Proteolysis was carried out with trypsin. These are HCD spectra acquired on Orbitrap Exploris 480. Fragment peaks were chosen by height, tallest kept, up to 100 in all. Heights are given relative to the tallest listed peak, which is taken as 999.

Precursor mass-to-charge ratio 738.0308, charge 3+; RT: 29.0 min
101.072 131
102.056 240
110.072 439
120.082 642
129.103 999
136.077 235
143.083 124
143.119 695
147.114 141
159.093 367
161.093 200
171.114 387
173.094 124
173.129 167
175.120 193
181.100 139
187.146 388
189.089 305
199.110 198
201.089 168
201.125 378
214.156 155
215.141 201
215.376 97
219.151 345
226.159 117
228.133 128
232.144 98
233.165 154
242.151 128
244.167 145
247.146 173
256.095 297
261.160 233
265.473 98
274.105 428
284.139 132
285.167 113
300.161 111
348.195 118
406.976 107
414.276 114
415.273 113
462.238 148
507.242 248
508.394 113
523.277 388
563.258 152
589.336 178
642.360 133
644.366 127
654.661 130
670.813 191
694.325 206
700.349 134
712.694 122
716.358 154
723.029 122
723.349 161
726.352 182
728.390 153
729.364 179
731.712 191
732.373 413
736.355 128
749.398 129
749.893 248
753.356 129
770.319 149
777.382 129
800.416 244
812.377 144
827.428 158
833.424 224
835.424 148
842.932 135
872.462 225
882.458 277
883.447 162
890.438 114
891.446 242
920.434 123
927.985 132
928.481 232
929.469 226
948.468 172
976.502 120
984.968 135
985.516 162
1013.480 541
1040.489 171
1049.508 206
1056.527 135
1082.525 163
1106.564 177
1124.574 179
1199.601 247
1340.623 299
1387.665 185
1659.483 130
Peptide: AKELFPWPTEPYNEEHPK
Probability correct: 0.90
Lower-ranked matches: none close
PTMs: none
Formula: C104H146N24O30
Precursor error: +3.1 ppm
Intensity explained: 27%
Backbone bonds with an ion: 6 of 17
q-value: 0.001
Protein: ModE family transcriptional regulator (C3Y92_01160, A0A4P6HJE9)
Residues: 106-123
Observed mass: 2211.071 Da
Assignments:
102.056	E immonium
110.072	H immonium
120.082	F immonium
129.103	y1-H2O
136.077	Y immonium
147.114	y1
159.093	W immonium
244.167	y2
507.242	y8²⁺
589.336	b5
670.813	y11²⁺
753.356	y6
770.319	internal-PYNEEH
812.377	y13²⁺
872.462	b7
984.968	b16²⁺
1013.480	y8
1199.601	b10
1340.623	y11